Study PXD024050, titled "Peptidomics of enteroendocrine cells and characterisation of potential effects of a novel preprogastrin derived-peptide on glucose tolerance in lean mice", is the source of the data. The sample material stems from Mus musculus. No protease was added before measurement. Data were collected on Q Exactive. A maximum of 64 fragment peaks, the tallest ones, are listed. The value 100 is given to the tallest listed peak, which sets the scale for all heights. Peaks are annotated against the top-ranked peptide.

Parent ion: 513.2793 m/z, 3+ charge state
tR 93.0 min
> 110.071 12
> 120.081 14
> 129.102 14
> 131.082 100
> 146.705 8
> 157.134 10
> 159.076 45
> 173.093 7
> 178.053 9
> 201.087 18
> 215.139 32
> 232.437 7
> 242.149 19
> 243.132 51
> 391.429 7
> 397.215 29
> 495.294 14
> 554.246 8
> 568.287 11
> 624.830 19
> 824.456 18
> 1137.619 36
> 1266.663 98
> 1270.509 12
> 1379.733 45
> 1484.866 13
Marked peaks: [(397.215, "y3 +HQL"), (824.456, "y7"), (1137.619, "y10 +AEL"), (1266.663, "y11 +E"), (1379.733, "y12 +I"), (159.076, "b2 +SA"), (242.149, "y2-H2O"), (243.132, "y2-NH3"), (624.830, "y11-H2O^2+"), (131.082, "a2"), (173.093, "internal EA-CO"), (201.087, "internal EA"), (110.071, "imm H")]
Assignment: SAIEAELEKVAHQL
Confidence: 90%
Modified residues: none | Formula: C67H112N18O23 | Theoretical neutral mass: 1536.8148 Da | Intensity explained: 76% | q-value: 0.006 | Species: Mus musculus | Order not shown by the fragments: S1-A2, A5-L7, E8-A11, H12-L14